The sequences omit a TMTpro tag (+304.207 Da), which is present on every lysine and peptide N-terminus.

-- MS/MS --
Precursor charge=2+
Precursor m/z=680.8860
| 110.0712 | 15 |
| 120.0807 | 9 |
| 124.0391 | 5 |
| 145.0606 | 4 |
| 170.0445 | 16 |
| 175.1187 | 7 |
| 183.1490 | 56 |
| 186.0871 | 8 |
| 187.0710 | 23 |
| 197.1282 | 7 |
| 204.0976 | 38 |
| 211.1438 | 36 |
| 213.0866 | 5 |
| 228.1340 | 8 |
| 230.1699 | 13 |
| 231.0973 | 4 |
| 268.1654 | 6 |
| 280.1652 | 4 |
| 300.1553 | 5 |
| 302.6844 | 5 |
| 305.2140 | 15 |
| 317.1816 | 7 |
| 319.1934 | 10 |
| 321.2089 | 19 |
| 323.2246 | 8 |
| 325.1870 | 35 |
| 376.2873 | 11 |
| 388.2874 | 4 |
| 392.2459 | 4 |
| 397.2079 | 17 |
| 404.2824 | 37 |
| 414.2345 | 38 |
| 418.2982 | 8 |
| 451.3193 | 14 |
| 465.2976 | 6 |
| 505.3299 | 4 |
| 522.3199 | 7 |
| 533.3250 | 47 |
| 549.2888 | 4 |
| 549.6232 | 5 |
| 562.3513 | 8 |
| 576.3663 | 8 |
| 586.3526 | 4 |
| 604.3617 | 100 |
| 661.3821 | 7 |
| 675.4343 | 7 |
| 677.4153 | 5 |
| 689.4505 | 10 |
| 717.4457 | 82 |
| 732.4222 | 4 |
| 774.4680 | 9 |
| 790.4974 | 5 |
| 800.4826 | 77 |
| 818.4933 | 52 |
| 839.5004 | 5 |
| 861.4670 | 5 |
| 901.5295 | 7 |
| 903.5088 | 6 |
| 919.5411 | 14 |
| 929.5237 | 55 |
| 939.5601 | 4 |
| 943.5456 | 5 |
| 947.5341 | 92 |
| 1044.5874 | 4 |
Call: VEALTEPLNA
Certainty: almost certain
Close rivals: none
Formula: C54[13C]7H102N12[15N]2O20 | Theoretical neutral mass: 1359.7570 Da | Error: +0.3 ppm | Backbone bonds with an ion: 8 of 9 | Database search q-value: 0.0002 | Organism: Mus musculus | Precursor neutral mass: 1359.757 Da
Assignments: int PL-CO at 183.15 | y2-H2O at 186.09 | y2-NH3 at 187.07 | y2 at 204.10 | int PL at 211.14 | int TE-H2O at 213.09 | int LN at 228.13 | int TE at 231.10 | y3-NH3 at 300.16 | whole tag at 305.21 | y3 at 317.18 | int PLN at 325.19 | a1 at 376.29 | y4-NH3 at 397.21 | b1 at 404.28 | y4 at 414.23 | a2 at 505.33 | b2 at 533.33 | a3 at 576.37 | b3-H2O at 586.35 | b3 at 604.36 | a4 at 689.45 | b4 at 717.45 | a5 at 790.50 | b5-H2O at 800.48 | b5 at 818.49 | a6 at 919.54 | b6-H2O at 929.52 | b6 at 947.53 | b7 at 1044.59

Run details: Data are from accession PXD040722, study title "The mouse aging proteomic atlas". Sample from Mus musculus. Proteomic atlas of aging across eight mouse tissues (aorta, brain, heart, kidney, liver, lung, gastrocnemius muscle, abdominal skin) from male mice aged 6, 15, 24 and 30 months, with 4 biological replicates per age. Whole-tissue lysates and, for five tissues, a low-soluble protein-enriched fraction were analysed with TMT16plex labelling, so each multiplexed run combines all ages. Conditions of this sample: strain: C57BL/6J; genotype: wild type; mixed in run: ages 6, 15, 24 and 30 months. Peptides were generated by digestion with trypsin. The data come from Orbitrap Fusion Lumos.